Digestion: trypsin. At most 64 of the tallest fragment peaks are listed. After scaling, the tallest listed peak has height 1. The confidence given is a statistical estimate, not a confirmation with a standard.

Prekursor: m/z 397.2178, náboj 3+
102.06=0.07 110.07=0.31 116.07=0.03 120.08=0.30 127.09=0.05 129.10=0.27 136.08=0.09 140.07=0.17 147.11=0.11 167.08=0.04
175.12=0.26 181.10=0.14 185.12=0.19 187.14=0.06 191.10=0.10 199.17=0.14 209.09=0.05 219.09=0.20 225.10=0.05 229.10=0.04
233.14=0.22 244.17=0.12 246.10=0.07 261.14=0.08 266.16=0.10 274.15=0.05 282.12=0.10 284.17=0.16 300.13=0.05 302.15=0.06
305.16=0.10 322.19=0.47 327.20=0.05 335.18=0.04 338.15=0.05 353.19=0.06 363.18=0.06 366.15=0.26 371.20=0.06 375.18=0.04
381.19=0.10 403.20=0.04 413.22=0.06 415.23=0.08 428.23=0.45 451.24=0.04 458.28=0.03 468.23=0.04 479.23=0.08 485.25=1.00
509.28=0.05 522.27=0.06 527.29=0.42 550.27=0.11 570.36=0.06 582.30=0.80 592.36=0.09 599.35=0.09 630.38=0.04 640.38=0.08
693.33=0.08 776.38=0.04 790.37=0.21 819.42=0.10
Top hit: MAYLAIVGSHK
Certainty: low, 50%
Other possibilities: M[+15.9949]AFLAIVGSHK (low, 40%)
Measured neutral mass: 1188.632 Da
Explained peaks (best match): {"110.07": "imm. H", "129.10": "y1-H2O", "136.08": "imm. Y", "147.11": "y1", "266.16": "y2-H2O", "282.12": "internal GSH", "338.15": "a3", "353.19": "y3-H2O", "366.15": "b3", "371.20": "y3", "381.19": "internal VGSH", "428.23": "y4", "451.24": "a4", "479.23": "b4", "509.28": "y5-H2O", "522.27": "b10++", "527.29": "y5", "550.27": "b5", "640.38": "y6"}